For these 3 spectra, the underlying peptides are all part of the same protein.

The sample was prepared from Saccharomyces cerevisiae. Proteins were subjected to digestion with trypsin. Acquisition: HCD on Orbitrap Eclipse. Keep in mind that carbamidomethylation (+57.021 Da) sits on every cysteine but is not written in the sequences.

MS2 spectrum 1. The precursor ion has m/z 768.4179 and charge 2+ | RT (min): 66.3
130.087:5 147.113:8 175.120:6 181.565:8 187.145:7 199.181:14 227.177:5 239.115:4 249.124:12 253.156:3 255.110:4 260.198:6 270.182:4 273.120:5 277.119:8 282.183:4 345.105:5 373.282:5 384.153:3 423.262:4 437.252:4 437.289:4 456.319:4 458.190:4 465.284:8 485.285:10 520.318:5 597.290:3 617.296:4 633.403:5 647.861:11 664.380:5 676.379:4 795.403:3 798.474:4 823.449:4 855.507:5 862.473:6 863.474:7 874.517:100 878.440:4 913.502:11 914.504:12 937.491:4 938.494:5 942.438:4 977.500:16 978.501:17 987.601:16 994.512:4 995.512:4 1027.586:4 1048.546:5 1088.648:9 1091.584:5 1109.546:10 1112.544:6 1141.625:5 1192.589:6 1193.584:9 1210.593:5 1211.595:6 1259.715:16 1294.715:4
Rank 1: FEGNTLPIQVVYR
Confidence: secure
Annotation:
- 175.120: y1+ +R
- 437.252: y3+ +VY
- 664.380: y5+ +QV
- 874.517: y7+ +PI
- 987.601: y8+ +L
- 1088.648: y9+ +T
- 1259.715: y11+ +GN
- 277.119: b2+ +FE
- 249.124: a2+
- 255.110: int. GNT-H2O
- 273.120: int. GNT

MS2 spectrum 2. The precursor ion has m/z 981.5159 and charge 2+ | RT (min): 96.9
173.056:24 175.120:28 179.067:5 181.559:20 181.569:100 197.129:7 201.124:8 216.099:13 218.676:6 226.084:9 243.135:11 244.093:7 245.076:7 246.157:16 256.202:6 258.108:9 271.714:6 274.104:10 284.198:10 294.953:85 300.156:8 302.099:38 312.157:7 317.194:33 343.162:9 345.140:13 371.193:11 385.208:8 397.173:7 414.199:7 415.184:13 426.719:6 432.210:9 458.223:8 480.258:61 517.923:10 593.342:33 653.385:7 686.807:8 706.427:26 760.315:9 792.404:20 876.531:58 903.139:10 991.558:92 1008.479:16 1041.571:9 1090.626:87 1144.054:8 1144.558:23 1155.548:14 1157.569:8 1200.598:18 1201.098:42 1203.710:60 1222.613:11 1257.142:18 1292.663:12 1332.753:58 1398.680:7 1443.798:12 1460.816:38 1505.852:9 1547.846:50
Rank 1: GDELSQELVDK[Acetyl]LIYAAR
Confidence: secure
Annotation:
- 175.120: y1+ +R
- 246.157: y2+ +A
- 317.194: y3+ +A
- 480.258: y4+ +Y
- 593.342: y5+ +I
- 706.427: y6+ +L
- 876.531: y7+ +K[Acetyl]
- 991.558: y8+ +D
- 1090.626: y9+ +V
- 1203.710: y10+ +L
- 1332.753: y11+ +E
- 1460.816: y12+ +Q
- 1547.846: y13+ +S
- 173.056: b2+ +GD
- 302.099: b3+ +E
- 415.184: b4+ +L
- 1443.798: y12-NH3+
- 397.173: b4-H2O+
- 274.104: a3+
- 201.124: int. LS
- 216.099: int. SQ
- 243.135: int. EL
- 245.076: int. DE
- 256.202: int. K[Acetyl]L-CO
- 258.108: int. QE
- 284.198: int. K[Acetyl]L
- 345.140: int. SQE
- 371.193: int. QEL
- 385.208: int. VDK[Acetyl]
- 458.223: int. ELSQ

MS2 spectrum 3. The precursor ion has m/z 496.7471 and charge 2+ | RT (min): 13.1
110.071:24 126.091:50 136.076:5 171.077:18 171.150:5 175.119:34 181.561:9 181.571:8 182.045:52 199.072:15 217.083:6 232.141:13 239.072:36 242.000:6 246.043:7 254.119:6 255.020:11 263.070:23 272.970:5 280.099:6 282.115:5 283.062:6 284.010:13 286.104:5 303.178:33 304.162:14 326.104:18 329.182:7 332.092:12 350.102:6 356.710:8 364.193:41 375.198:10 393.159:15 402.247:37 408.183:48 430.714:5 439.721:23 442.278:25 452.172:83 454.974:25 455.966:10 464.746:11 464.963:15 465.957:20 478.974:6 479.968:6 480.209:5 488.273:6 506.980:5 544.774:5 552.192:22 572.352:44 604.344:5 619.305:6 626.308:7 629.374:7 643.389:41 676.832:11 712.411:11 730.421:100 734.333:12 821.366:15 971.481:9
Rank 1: DM[Oxidation]SAK[Acetyl]VAGR
Confidence: secure
Annotation:
- 175.119: y1+ +R
- 232.141: y2+ +G
- 303.178: y3+ +A
- 402.247: y4+ +V
- 572.352: y5+ +K[Acetyl]
- 643.389: y6+ +A
- 730.421: y7+ +S
- 263.070: b2+ +DM[Oxidation]
- 350.102: b3+ +S
- 712.411: y7-H2O+
- 356.710: y7-H2O++
- 199.072: b2-CH4SO+
- 286.104: b3-CH4SO+
- 332.092: b3-H2O+
- 464.746: precursor-CH4SO++
- 329.182: int. SAK[Acetyl]
- 126.091: immonium K(ac)-NH3

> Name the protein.
Alpha-1,3-mannosyltransferase MNN1 (MNN1, P39106).

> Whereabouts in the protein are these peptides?
DMSAKVAGR (310-318), FEGNTLPIQVVYR (341-353), GDELSQELVDKLIYAAR (354-370).

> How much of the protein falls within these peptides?
39 of 762 residues; coverage 5%.